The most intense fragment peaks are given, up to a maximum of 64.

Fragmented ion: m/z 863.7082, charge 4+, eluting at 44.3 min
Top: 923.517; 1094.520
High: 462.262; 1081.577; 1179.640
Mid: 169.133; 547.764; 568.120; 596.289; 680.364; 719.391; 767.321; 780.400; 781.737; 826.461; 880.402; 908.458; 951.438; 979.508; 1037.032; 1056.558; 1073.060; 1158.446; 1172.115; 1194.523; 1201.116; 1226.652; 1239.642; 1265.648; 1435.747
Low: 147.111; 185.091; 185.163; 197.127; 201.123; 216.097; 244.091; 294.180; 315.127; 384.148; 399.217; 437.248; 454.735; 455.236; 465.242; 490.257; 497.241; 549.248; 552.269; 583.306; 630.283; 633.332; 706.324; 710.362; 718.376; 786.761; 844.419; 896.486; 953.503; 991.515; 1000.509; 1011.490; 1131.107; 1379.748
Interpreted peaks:
- 147.111: y1
- 826.461: y7
- 923.517: y8
- 462.262: y8²⁺
- 1179.640: y10
- 1379.748: y12
- 1081.577: y19²⁺
- 1131.107: y20²⁺
- 786.761: y21³⁺
- 465.242: b4
- 633.332: b6
- 780.400: b7
- 908.458: b8
- 454.735: b8²⁺
- 979.508: b9
- 490.257: b9²⁺
- 1094.520: b10
- 547.764: b10²⁺
- 596.289: b11²⁺
- 1037.032: b19²⁺
- 1201.116: b22²⁺
- 1073.060: y19-NH3²⁺
- 185.163: a2
- 437.248: a4
- 169.133: internal-PV-CO
- 197.127: internal-PV
- 201.123: internal-SI
- 216.097: internal-SQ
- 294.180: internal-PPV
- 315.127: internal-QAD
- 583.306: internal-PVEEK
- 630.283: internal-PAFQAD
Top candidate: VLDHPAFQADPVGSIFQHLLSQQPPVEEKPK
Assignment confidence: highly likely
PTMs: none | Formula: C158H243N41O46 | Calculated monoisotopic mass: 3450.7936 Da | Mass error: +2.9 ppm | Cleavages seen: 14 of 30 | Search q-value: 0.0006 | Measured neutral mass: 3450.804 Da

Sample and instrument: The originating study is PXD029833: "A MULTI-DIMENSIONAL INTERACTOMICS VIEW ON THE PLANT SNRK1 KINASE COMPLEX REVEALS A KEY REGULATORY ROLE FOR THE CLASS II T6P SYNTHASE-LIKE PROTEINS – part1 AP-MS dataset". Material from Arabidopsis thaliana was analysed. The study maps the protein interaction landscape of the plant SnRK1 kinase complex in Arabidopsis. This part holds affinity purification–mass spectrometry runs of GSrhino-tagged SnRK1 subunits and interactors, expressed in cell cultures or seedlings, with some experiments using DSP cross-linking or digitonin. Protein digestion was performed with trypsin.